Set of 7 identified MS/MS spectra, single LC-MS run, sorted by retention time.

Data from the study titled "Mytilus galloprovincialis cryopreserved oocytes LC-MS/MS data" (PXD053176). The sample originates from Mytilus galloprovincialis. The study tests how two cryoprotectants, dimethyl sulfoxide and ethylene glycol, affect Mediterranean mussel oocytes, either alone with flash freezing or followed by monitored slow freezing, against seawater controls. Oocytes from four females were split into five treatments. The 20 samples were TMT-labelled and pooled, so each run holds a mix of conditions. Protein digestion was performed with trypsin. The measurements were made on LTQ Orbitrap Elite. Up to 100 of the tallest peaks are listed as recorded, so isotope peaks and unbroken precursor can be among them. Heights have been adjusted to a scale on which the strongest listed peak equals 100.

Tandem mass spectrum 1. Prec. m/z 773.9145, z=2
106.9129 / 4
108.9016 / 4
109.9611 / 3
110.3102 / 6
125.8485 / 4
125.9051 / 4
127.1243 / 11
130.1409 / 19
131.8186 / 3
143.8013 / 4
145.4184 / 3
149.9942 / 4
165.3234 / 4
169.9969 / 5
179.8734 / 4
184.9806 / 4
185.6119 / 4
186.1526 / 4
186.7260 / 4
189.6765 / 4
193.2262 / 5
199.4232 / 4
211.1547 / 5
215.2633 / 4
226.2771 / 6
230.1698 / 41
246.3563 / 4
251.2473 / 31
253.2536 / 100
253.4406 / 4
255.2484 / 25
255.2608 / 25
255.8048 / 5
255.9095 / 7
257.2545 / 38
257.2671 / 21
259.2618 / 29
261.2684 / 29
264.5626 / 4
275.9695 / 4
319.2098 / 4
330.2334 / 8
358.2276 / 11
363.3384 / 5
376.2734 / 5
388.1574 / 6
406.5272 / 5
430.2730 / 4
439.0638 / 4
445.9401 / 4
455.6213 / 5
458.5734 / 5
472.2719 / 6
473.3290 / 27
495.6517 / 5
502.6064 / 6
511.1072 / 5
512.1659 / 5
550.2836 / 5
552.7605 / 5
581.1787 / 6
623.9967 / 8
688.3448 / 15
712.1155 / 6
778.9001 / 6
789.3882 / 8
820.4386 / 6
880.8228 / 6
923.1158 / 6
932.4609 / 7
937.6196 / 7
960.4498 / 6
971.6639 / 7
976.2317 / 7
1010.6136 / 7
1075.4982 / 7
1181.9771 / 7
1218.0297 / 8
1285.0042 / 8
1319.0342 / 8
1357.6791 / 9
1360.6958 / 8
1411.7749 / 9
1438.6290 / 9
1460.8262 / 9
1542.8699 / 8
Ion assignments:
376.2734: y1 +K(+229.16)
473.3290: y2 +P
358.2276: b1 +(+229.16)-Q
472.2719: b2 +N
688.3448: b4 +TD
789.3882: b5 +T
960.4498: b7 +GN
330.2334: a1
932.4609: a7
230.1698: cleaved tag
127.1243: reporter
130.1409: reporter
First choice: (+229.16)-QNTDTGNNPK(+229.16) (strong, 90%)
Mods: a TMT 6/10/11-plex tag on the N-terminus and a TMT 6/10/11-plex tag on K10
Molecular formula: C58[13C]8H109N17[15N]2O23
Error: -0.5 ppm
Matched intensity: 20%
Cleavages seen: 7 of 9
Protein: Pre-mRNA-processing-splicing factor 8 (MGAL_10B064751, A0A8B6ECQ3)

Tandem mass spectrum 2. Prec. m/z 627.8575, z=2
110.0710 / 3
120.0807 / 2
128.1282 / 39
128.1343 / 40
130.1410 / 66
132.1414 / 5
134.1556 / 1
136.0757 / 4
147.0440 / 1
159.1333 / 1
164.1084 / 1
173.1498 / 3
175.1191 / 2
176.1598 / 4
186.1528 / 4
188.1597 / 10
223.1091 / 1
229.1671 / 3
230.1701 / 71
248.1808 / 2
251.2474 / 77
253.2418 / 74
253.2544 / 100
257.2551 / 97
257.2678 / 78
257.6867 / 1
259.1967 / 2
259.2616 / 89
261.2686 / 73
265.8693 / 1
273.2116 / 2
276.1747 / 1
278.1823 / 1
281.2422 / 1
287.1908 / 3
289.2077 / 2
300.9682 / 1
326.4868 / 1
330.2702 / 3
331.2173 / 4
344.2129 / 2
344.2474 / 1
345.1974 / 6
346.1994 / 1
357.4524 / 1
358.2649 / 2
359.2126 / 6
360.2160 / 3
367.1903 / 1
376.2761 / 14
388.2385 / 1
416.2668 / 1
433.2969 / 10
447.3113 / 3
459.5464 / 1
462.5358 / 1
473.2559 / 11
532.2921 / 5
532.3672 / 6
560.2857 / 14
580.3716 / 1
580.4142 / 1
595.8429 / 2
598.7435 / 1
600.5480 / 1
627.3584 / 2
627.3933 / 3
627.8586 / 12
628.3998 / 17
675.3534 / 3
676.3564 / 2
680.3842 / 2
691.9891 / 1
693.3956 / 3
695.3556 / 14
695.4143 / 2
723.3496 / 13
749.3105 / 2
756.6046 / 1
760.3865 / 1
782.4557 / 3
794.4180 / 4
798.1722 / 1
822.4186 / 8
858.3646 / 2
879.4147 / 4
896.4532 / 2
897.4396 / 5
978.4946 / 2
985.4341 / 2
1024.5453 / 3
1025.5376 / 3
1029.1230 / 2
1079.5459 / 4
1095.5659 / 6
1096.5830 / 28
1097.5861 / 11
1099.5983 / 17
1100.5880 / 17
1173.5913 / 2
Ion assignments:
376.2761: y1 +K(+229.16)
433.2969: y2 +G
532.3672: y3 +V
782.4557: y5 +SY
287.1908: b1 +(+229.16)-G
344.2129: b2 +G
473.2559: b3 +E
560.2857: b4 +S
723.3496: b5 +Y
822.4186: b6 +V
358.2649: y1-H2O
416.2668: y2-NH3
259.1967: a1
532.2921: a4
695.3556: a5
627.8586: prec 2+
136.0757: Y immonium
230.1701: cleaved tag
128.1282: reporter
128.1343: reporter
130.1410: reporter
First choice: (+229.16)-GGESYVGK(+229.16) (strong, 90%)
Mods: a TMT 6/10/11-plex tag on the N-terminus and a TMT 6/10/11-plex tag on K8
Molecular formula: C50[13C]8H93N11[15N]2O17
Error: -1.4 ppm
Matched intensity: 29%
Cleavages seen: 7 of 7
Protein: Tubby-like protein (MGAL_10B039785, A0A8B6G6E4)

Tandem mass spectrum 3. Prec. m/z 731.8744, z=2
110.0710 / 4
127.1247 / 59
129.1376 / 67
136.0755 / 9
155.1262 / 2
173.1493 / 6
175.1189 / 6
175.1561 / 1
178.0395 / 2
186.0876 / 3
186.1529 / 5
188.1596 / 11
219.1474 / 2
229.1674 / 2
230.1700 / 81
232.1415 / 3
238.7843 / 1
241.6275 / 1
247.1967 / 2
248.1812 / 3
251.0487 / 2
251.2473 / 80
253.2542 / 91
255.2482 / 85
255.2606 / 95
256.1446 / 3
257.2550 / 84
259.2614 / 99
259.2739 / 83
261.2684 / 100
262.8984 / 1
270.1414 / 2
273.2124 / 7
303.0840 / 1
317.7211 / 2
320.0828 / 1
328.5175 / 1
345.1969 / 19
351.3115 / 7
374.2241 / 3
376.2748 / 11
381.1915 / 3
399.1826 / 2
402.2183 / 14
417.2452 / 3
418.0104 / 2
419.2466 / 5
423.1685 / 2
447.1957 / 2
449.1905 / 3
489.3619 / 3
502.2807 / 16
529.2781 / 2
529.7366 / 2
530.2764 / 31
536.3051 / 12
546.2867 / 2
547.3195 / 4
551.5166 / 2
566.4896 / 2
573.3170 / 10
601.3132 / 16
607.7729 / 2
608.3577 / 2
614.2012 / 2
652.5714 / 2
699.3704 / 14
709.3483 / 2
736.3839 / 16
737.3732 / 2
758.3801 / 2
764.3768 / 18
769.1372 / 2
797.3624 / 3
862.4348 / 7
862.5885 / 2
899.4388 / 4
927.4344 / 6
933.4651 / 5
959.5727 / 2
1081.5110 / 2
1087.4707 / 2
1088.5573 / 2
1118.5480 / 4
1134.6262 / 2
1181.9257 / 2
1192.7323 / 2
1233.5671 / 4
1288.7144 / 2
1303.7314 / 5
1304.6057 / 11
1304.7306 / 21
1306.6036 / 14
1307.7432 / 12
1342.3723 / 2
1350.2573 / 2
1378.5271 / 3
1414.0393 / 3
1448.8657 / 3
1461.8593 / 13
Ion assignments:
376.2748: y1 +K(+229.16)
536.3051: y2 +C(+57.02)
699.3704: y3 +Y
862.4348: y4 +Y
933.4651: y5 +A
1118.5480: y7 +GQ
345.1969: b1 +(+229.16)-D
402.2183: b2 +G
530.2764: b3 +Q
601.3132: b4 +A
764.3768: b5 +Y
927.4344: b6 +Y
1087.4707: b7 +C(+57.02)
374.2241: a2
502.2807: a3
573.3170: a4
736.3839: a5
899.4388: a6
136.0755: Y immonium
230.1700: cleaved tag
127.1247: reporter
129.1376: reporter
First choice: (+229.16)-DGQAYYC(+57.02)K(+229.16) (strong, 90%)
Mods: a TMT 6/10/11-plex tag on the N-terminus, carbamidomethylation on C7 and a TMT 6/10/11-plex tag on K8
Molecular formula: C59[13C]8H101N13[15N]2O19S
Error: +1.0 ppm
Matched intensity: 31%
Cleavages seen: 7 of 7

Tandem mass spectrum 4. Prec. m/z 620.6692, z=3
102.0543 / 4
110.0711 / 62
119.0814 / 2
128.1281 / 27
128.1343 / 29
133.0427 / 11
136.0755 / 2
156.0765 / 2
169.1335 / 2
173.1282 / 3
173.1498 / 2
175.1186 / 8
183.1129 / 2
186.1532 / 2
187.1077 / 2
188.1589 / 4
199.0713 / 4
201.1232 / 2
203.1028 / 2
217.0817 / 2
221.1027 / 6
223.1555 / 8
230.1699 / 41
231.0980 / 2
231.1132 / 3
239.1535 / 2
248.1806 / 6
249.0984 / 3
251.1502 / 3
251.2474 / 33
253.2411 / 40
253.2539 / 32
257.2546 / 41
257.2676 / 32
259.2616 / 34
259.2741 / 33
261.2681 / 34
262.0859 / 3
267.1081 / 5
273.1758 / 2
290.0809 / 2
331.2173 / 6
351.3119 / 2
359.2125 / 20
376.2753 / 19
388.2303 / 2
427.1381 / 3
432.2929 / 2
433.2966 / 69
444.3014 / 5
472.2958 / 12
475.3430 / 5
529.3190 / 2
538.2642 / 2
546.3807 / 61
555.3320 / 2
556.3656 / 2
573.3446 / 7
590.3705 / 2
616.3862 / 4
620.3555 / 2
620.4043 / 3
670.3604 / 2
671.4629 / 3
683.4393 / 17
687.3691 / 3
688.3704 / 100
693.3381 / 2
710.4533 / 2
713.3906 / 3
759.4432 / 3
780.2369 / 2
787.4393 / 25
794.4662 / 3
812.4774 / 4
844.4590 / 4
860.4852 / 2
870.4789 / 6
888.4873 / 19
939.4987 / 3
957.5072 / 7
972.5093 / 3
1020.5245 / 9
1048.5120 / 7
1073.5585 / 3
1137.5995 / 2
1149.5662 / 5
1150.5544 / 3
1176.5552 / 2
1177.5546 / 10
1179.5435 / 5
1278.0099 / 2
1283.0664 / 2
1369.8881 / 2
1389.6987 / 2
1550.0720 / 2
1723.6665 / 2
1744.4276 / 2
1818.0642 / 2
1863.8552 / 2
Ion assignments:
376.2753: y1 +K(+229.16)
433.2966: y2 +G
546.3807: y3 +L
683.4393: y4 +H
812.4774: y5 +E
972.5093: y6 +C(+57.02)
1073.5585: y7 +T
359.2125: b1 +(+229.16)-E
472.2958: b2 +I
573.3446: b3 +T
688.3704: b4 +D
787.4393: b5 +V
888.4873: b6 +T
1048.5120: b7 +C(+57.02)
1177.5546: b8 +E
794.4662: y5-H2O
555.3320: b3-H2O
670.3604: b4-H2O
870.4789: b6-H2O
331.2173: a1
444.3014: a2
759.4432: a5
1020.5245: a7
1149.5662: a8
173.1282: int(VT-CO)
183.1129: int(VT-H2O)
199.0713: int(TD-H2O)
201.1232: int(VT)
217.0817: int(TD)
223.1555: int(HL-CO)
249.0984: int(EH-H2O)
251.1502: int(HL)
262.0859: int(TC(+57.02))
267.1081: int(EH)
290.0809: int(C(+57.02)E)
427.1381: int(C(+57.02)EH)
102.0543: E immonium
110.0711: H immonium
133.0427: C(cam) immonium
230.1699: cleaved tag
128.1281: reporter
128.1343: reporter
First choice: (+229.16)-EITDVTC(+57.02)EHLGK(+229.16) (very strong, 99%)
Mods: a TMT 6/10/11-plex tag on the N-terminus, carbamidomethylation on C7 and a TMT 6/10/11-plex tag on K12
Molecular formula: C74[13C]8H136N18[15N]2O26S
Error: -0.4 ppm
Matched intensity: 60%
Cleavages seen: 11 of 11
Protein: F-box/LRR-repeat protein 2 (MGAL_10B074018, A0A8B6FUZ3)

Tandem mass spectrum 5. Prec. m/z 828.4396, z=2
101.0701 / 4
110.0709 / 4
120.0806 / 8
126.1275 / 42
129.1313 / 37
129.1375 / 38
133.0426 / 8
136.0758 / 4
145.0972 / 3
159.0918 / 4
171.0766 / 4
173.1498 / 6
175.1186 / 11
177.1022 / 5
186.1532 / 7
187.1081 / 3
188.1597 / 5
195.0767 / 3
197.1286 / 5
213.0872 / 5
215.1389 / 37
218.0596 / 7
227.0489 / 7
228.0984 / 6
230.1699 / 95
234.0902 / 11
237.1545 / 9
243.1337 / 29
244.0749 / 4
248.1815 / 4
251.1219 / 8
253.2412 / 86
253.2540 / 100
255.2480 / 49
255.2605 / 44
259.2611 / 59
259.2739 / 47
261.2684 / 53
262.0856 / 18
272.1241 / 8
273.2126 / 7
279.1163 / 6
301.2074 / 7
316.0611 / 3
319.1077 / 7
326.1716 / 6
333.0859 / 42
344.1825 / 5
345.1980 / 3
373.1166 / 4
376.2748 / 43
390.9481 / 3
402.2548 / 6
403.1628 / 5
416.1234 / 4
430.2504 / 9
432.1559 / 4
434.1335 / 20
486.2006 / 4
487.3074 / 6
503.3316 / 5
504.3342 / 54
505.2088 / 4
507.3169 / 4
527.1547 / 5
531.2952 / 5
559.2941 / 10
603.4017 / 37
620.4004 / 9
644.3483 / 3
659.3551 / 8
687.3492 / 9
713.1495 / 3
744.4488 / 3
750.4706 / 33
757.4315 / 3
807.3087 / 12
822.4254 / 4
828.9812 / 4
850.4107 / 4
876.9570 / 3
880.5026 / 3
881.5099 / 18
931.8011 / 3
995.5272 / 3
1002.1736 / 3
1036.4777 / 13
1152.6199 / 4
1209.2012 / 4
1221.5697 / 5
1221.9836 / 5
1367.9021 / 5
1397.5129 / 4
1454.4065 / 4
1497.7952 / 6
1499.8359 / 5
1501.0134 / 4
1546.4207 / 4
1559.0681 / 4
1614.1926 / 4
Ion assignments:
376.2748: y1 +K(+229.16)
507.3169: y2 +M
620.4004: y3 +L
301.2074: b1 +(+229.16)-A
430.2504: b2 +E
559.2941: b3 +E
687.3492: b4 +Q
850.4107: b5 +Y
1036.4777: b7 +AD
273.2126: a1
402.2548: a2
531.2952: a3
659.3551: a4
822.4254: a5
101.0701: Q immonium
136.0758: Y immonium
230.1699: cleaved tag
126.1275: reporter
129.1313: reporter
129.1375: reporter
First choice: (+229.16)-AEEQYADLMK(+229.16) (strong, 90%)
Mods: a TMT 6/10/11-plex tag on the N-terminus and a TMT 6/10/11-plex tag on K10
Molecular formula: C67[13C]8H120N14[15N]2O23S
Error: +0.3 ppm
Matched intensity: 25%
Cleavages seen: 8 of 9
Protein: Structural maintenance of chromosomes protein (MGAL_10B034073, A0A8B6DBH7)

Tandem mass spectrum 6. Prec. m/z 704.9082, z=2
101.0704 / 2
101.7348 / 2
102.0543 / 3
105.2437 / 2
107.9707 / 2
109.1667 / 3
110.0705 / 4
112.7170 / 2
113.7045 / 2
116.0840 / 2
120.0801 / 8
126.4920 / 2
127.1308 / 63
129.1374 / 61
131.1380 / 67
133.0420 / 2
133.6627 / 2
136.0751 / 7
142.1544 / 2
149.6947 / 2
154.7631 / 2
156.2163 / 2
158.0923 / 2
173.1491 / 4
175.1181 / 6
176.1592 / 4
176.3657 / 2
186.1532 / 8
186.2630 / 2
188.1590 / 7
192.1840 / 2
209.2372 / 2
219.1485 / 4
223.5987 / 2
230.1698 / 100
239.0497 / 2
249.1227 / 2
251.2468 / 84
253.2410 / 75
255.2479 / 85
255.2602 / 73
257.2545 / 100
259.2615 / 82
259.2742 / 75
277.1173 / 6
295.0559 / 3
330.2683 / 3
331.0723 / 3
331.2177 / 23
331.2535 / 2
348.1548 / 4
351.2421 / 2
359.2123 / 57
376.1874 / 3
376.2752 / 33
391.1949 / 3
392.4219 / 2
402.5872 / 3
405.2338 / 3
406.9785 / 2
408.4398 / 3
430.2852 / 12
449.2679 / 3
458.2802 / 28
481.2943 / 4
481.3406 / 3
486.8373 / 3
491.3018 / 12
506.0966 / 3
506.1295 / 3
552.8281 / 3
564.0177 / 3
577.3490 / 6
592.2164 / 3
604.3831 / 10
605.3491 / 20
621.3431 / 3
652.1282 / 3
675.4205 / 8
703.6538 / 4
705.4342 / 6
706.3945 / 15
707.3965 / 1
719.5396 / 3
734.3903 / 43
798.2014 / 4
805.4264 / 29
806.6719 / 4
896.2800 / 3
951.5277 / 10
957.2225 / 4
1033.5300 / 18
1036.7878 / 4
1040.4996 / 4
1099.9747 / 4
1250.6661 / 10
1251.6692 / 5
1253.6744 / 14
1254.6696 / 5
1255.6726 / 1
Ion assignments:
376.2752: y1 +K(+229.16)
491.3018: y2 +D
604.3831: y3 +L
675.4205: y4 +A
951.5277: y6 +FE
359.2123: b1 +(+229.16)-E
458.2802: b2 +V
605.3491: b3 +F
734.3903: b4 +E
805.4264: b5 +A
1033.5300: b7 +LD
331.2177: a1
430.2852: a2
577.3490: a3
706.3945: a4
348.1548: int(FEA)
376.1874: int(VFE)
102.0543: E immonium
120.0801: F immonium
230.1698: cleaved tag
127.1308: reporter
129.1374: reporter
131.1380: reporter
707.3965: a4 isotope
First choice: (+229.16)-EVFEALDK(+229.16) (very strong, 99%)
Mods: a TMT 6/10/11-plex tag on the N-terminus and a TMT 6/10/11-plex tag on K8
Molecular formula: C59[13C]8H107N11[15N]2O19
Error: +0.2 ppm
Matched intensity: 44%
Cleavages seen: 7 of 7
Protein: NADP-dependent oxidoreductase domain-containing protein (MGAL_10B014845, A0A8B6GIM7)

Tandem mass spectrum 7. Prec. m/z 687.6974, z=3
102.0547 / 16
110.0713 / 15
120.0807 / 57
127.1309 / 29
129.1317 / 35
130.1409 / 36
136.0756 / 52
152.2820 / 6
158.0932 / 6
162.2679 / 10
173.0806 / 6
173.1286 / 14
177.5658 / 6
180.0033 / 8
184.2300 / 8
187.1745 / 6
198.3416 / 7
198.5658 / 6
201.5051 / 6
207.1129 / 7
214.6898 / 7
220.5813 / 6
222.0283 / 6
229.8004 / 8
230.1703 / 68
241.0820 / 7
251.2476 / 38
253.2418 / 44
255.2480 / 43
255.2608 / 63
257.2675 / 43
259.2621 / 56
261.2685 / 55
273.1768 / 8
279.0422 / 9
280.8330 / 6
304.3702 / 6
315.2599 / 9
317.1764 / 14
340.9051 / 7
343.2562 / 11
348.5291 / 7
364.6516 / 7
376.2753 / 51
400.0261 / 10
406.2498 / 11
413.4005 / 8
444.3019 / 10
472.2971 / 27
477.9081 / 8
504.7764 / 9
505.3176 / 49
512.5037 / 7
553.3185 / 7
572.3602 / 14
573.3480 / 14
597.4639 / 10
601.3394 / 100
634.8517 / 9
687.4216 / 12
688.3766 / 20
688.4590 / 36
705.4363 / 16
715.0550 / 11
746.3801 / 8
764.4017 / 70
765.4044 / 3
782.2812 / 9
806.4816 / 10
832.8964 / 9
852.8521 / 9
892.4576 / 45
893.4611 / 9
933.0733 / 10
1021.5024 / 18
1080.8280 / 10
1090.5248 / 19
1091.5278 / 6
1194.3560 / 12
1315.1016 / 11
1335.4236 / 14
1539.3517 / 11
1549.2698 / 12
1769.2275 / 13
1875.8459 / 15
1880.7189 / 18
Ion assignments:
376.2753: y1 +K(+229.16)
505.3176: y2 +E
705.4363: y4 +SI
806.4816: y5 +T
343.2562: b1 +(+229.16)-I
472.2971: b2 +E
601.3394: b3 +E
764.4017: b4 +Y
892.4576: b5 +Q
1021.5024: b6 +E
687.4216: y4-H2O
1090.5248: b7-H2O
315.2599: a1
444.3019: a2
573.3480: a3
102.0547: E immonium
120.0807: F immonium
136.0756: Y immonium
230.1703: cleaved tag
127.1309: reporter
129.1317: reporter
130.1409: reporter
765.4044: b4 isotope
893.4611: b5 isotope
1091.5278: b7-H2O isotope
First choice: (+229.16)-IEEYQESFTSIEK(+229.16) (very strong, 99%)
Mods: a TMT 6/10/11-plex tag on the N-terminus and a TMT 6/10/11-plex tag on K13
Molecular formula: C87[13C]8H147N17[15N]2O31
Error: -0.8 ppm
Matched intensity: 47%
Cleavages seen: 10 of 12
Protein: Delta(3,5)-Delta(2,4)-dienoyl-CoA isomerase, mitochondrial (MGAL_10B055141, A0A8B6EPU1)